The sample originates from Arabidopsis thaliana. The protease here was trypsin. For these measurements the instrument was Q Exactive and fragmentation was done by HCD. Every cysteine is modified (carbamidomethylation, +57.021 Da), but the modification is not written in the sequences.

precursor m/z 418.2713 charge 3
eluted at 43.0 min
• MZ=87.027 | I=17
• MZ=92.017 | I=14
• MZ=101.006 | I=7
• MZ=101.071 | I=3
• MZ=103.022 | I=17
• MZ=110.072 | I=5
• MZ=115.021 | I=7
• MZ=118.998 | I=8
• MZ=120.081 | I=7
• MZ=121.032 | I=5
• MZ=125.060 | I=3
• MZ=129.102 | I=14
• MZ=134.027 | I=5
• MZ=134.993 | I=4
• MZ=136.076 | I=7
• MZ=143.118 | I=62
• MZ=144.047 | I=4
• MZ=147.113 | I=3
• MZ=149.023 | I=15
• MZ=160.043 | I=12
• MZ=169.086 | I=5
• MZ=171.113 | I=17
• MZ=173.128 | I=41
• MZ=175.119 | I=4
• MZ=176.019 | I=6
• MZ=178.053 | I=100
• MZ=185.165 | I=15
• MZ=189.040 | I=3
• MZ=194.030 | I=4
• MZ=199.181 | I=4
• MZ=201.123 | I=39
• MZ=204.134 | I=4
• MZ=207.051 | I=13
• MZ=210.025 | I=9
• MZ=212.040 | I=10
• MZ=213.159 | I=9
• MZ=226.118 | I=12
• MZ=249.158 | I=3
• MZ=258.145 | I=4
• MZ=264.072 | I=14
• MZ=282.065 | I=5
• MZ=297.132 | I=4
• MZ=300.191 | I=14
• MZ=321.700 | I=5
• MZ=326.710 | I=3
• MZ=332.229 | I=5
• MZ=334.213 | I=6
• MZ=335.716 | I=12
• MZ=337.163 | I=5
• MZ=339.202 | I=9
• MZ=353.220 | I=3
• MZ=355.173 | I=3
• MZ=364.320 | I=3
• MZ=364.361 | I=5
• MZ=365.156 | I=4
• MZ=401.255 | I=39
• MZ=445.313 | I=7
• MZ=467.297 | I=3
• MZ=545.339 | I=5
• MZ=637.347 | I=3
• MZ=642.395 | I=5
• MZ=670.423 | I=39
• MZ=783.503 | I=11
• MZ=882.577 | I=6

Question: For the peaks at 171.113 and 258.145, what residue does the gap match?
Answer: The interval measures 87.032 and matches serine (S), residue mass 87.032.

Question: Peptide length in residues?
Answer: 12 amino acid residues.

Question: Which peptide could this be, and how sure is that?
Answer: AVSLVLPQLKGK
Est. probability: 0.99

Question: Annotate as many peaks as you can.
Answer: 101.071 imm. Q; 129.102 y1-H2O+; 143.118 a2+; 147.113 y1+; 171.113 b2+; 204.134 y2+; 258.145 b3+; 300.191 int VSL; 332.229 y3+; 335.716 y6++; 339.202 int LPQ; 353.220 b4-H2O+; 445.313 y4+; 467.297 int PQLK; 545.339 b11-NH3++; 670.423 y6+; 783.503 y7+; 882.577 y8+

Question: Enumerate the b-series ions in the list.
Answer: b2 and b3.

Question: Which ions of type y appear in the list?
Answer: y1, y2, y3, y4, y6, y7 and y8.

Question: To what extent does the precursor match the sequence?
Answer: Against the calculated m/z of 418.2711, the error is +0.5 ppm.